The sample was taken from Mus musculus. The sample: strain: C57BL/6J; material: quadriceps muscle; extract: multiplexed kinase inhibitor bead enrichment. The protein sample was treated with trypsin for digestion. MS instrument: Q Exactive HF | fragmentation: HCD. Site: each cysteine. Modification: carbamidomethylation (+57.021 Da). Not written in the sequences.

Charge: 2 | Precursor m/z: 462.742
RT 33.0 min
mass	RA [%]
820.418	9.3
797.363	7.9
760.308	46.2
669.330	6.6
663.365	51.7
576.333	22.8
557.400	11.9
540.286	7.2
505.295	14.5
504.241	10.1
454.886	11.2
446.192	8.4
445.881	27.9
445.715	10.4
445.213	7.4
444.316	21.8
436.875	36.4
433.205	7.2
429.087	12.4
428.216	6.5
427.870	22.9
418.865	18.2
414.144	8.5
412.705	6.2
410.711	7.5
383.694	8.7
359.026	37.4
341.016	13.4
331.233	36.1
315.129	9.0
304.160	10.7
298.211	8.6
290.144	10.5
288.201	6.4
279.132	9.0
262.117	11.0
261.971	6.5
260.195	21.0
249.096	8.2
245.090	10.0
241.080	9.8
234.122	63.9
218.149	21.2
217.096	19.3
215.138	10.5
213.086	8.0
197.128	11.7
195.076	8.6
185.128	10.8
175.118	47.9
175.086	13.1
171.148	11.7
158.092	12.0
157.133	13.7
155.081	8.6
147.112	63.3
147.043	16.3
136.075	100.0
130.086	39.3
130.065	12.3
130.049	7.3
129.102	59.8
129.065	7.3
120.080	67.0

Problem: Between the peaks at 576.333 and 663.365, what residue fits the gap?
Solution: A gap of 87.032 fits serine (S), residue mass 87.032.

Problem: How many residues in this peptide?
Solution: The peptide has 9 residues.

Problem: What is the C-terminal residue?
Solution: K (lysine).

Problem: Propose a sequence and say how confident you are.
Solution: NFSASSIAK
Match probability: 99%

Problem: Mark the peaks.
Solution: 120.080 is imm(F); 234.122 is a2; 147.112 is y1; 129.102 is y1-H2O; 663.365 is y7; 130.086 is y1-NH3; 331.233 is y3; 576.333 is y6; 218.149 is y2; 505.295 is y5; 262.117 is b2; 245.090 is b2-NH3